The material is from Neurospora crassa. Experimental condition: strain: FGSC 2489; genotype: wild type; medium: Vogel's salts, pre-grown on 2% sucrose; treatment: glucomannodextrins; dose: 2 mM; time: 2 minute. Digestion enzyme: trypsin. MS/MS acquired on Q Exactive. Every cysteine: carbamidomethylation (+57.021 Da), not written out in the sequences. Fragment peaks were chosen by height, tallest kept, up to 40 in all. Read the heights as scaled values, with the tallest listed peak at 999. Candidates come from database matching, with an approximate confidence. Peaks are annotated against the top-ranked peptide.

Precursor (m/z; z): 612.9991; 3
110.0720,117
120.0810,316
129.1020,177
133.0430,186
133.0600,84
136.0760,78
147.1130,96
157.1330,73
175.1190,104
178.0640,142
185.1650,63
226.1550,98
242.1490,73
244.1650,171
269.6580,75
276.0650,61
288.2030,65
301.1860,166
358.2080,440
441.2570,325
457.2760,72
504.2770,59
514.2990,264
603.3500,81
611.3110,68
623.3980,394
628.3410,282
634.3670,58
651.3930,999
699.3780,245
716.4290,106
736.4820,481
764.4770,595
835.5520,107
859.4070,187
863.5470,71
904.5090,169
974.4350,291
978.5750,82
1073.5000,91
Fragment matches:
m/z 147.1130: y1
m/z 244.1650: y2
m/z 301.1860: y3
m/z 358.2080: y4
m/z 457.2760: y5
m/z 514.2990: y6
m/z 628.3410: y7
m/z 699.3780: y8
m/z 859.4070: y9
m/z 974.4350: y10
m/z 1073.5000: y11
m/z 441.2570: b4
m/z 269.6580: b5(2+)
m/z 651.3930: b6
m/z 764.4770: b7
m/z 863.5470: b8
m/z 978.5750: b9
m/z 129.1020: y1-H2O
m/z 226.1550: y2-H2O
m/z 611.3110: y7-NH3
m/z 634.3670: b6-NH3
m/z 623.3980: a6
m/z 736.4820: a7
m/z 835.5520: a8
m/z 276.0650: internal DC
m/z 133.0430: C(cam) immonium
First choice: RINGPLIVDCANGVGGPK
Match probability: 99%
Mods: only the fixed ones | Calculated mass: 1835.9676 Da | Mass error: +4.3 ppm | Matched intensity: 80% | Backbone bonds with an ion: 14 of 17 | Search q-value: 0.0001 | Protein match: Phosphoacetylglucosamine mutase (NCU07458, Q7SD48) | Organism: Neurospora crassa | Order not shown by the fragments: R1-G4